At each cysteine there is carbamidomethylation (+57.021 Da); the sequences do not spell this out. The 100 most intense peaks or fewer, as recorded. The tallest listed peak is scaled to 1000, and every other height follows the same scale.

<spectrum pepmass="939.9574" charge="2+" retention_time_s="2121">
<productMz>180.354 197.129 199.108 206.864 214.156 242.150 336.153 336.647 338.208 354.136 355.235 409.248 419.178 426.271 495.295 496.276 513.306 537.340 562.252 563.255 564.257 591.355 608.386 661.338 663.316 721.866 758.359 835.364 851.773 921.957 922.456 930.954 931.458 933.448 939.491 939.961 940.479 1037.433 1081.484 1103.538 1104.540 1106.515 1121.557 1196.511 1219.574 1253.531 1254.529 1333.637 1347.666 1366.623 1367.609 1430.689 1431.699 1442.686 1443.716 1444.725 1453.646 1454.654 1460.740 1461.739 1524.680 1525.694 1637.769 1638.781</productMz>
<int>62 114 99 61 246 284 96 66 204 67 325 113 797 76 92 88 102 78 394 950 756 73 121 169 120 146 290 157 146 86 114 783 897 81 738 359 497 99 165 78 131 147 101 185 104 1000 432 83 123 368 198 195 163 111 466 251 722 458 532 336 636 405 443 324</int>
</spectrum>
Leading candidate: QLLASLGDADHPELPTSD 99%
Formula: C80H127N21O31
Monoisotopic mass: 1877.9007 Da
Mass error: -0.2 ppm
Intensity explained: 67%
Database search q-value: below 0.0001
From protein: Bacterial membrane flanked domain protein (FEAC_25270, A0A0D8FR65)
Neutral mass: 1877.900 Da
Order not shown by the fragments: Q1-L2, A9-H11, P12-E13, P15-D18
Peak annotations: 1253.53 is y12+ | 931.46 is precursor-H2O++ iso1 | 419.18 is y4+ | 930.95 is precursor-H2O++ | 1453.65 is y14+ | 1524.68 is y15+ | 1460.74 is b14+ | 1443.72 is b14-NH3+ | 1454.65 is y14+ iso1 | 1637.77 is y16+ | 1254.53 is y12+ iso1 | 1525.69 is y15+ iso1 | 1366.62 is y13+ | 939.96 is precursor++ | 1461.74 is b14+ iso1 | 355.24 is b3+ | 1638.78 is y16+ iso1 | 758.36 is y7+ | 242.15 is b2+ | 1444.73 is b14-NH3+ iso1 | 214.16 is a2+ | 338.21 is b3-NH3+ | 1196.51 is y11+ | 1081.48 is y10+ | 721.87 is b14-H2O++ | 1104.54 is b11-NH3+ | 1347.67 is b13+ | 409.25 is b4-NH3+ | 513.31 is b5+ | 1121.56 is b11+ | 199.11 is int PT | 495.30 is b5-H2O+ | 496.28 is b5-NH3+ | 1103.54 is b11-H2O+ | 426.27 is b4+

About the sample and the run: The sample was obtained from Ferrimicrobium acidiphilum DSM 19497. Sample conditions: strain: DSM 19497; material: cells. Peptides were generated by digestion with trypsin. Acquisition details: instrument Orbitrap Fusion, fragmentation HCD.